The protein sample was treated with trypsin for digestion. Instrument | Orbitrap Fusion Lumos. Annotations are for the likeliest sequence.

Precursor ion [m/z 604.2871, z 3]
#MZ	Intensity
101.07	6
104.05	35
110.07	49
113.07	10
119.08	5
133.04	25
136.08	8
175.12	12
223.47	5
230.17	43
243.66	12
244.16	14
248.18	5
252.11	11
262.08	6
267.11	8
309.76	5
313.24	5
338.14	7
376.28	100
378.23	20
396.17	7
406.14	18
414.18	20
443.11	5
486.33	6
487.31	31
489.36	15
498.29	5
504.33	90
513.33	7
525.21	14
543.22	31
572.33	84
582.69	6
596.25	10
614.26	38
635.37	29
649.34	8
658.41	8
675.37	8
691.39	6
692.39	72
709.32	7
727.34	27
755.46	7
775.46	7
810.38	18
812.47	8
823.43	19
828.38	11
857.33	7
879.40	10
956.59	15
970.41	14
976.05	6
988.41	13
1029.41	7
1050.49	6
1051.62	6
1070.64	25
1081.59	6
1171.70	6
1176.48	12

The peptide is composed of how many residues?
A total of 13 residues.

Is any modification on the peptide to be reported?
Yes, it bears carbamidomethylation on C8 and a TMT 6/10/11-plex tag on K13.

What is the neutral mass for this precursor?
Result 1809.839 Da; calc: (m/z − 1.00728) × 3.

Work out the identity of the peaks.
376.28 y1, 504.33 y2, 635.37 y3, 692.39 y4, 823.43 y5, 414.18 b3, 543.22 b4, 614.26 b5, 727.34 b6, 828.38 b7, 988.41 b8, 1176.48 b10, 486.33 y2-H2O, 487.31 y2-NH3, 244.16 y2-NH3++, 675.37 y4-NH3, 396.17 b3-H2O, 525.21 b4-H2O, 596.25 b5-H2O, 709.32 b6-H2O, 810.38 b7-H2O, 970.41 b8-H2O, 262.08 internal-TC(cam), 267.11 internal-HE, 338.14 internal-HEA, 101.07 Q immonium, 104.05 M immonium, 110.07 H immonium, 133.04 C(cam) immonium, 230.17 tag ion

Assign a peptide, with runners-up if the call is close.
EFHEAITC(cam)MGMQK(tmt)
Confidence: 99%
Other contenders: -

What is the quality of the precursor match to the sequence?
The m/z should be 604.2878 in theory, so the error is -1.1 ppm.

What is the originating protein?
Alpha-1-acid glycoprotein (ORM1, A0ABI7WZE4), residues 158 to 170; number of other genes with the same peptide: 1.

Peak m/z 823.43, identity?
The m/z 823.43 peak is y5, meaning the last 5 residues (MGMQK), charge 1+.